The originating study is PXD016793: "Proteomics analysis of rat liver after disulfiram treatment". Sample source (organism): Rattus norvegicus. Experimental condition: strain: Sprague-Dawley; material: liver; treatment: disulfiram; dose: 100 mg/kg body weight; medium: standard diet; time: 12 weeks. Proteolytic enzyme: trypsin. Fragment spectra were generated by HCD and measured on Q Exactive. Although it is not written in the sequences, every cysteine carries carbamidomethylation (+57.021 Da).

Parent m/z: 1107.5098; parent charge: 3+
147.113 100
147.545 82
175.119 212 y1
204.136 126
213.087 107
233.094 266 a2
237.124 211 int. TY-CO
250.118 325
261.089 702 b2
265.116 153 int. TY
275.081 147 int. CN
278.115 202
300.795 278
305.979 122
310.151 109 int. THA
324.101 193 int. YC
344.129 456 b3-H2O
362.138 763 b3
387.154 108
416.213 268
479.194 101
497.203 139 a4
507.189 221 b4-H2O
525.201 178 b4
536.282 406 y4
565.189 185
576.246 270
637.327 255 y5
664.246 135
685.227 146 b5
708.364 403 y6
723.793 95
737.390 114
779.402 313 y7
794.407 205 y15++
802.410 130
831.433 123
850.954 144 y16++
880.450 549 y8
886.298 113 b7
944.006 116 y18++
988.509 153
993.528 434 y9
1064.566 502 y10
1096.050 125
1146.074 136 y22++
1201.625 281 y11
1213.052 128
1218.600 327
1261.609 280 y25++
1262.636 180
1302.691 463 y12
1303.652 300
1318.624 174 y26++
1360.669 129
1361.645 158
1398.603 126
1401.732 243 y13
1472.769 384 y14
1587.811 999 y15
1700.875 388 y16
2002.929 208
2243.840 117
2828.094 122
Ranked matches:
#1 METYCNSGSTDTSSVIN[Deamidated]AVTHALTAATPYTR (98%)
Mods: deamidation on N17; Chemical formula: C138H218N38O53S2; Calculated monoisotopic mass: 3319.4973 Da; Precursor mass error: +3.1 ppm; Share of listed intensity explained: 68%; Bonds covered: 22 of 30; Protein: D-beta-hydroxybutyrate dehydrogenase, mitochondrial (Bdh1, P29147); Observed mass: 3319.508 Da